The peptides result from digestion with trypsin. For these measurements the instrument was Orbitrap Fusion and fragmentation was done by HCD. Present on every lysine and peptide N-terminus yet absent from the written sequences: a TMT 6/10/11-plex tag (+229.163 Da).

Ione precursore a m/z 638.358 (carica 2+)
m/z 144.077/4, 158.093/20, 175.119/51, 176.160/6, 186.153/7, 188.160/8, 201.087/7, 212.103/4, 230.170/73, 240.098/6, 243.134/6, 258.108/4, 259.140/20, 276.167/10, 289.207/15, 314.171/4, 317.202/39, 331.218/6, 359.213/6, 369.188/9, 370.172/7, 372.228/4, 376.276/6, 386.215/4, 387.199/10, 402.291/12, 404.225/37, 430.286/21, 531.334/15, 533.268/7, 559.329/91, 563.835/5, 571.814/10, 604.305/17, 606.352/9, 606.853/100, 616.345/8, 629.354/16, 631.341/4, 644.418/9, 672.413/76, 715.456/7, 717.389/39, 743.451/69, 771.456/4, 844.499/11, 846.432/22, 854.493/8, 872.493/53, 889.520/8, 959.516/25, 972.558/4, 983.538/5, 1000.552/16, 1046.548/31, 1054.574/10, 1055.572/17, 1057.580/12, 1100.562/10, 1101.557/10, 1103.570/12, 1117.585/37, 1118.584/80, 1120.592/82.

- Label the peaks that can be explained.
  158.093 [y1-NH3]; 175.119 [y1]; 201.087 [internal AE]; 230.170 [cleaved tag]; 240.098 [internal EQ-H2O]; 243.134 [internal LE]; 258.108 [internal EQ]; 259.140 [y2-NH3]; 276.167 [y2]; 289.207 [a1]; 314.171 [internal ELA]; 317.202 [b1]; 386.215 [y3-H2O]; 387.199 [y3-NH3]; 402.291 [a2]; 404.225 [y3]; 430.286 [b2]; 531.334 [a3]; 533.268 [y4]; 559.329 [b3]; 604.305 [y5]; 629.354 [prec-H2O++]; 644.418 [a4]; 672.413 [b4]; 715.456 [a5]; 717.389 [y6]; 743.451 [b5]; 844.499 [a6]; 846.432 [y7]; 872.493 [b6]; 959.516 [y8]; 972.558 [a7]; 1000.552 [b7]

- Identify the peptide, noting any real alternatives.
  SLELAEQTR [99%]

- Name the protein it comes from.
  serine--tRNA ligase (SerRS, Q9VQL1), residues 122 to 130.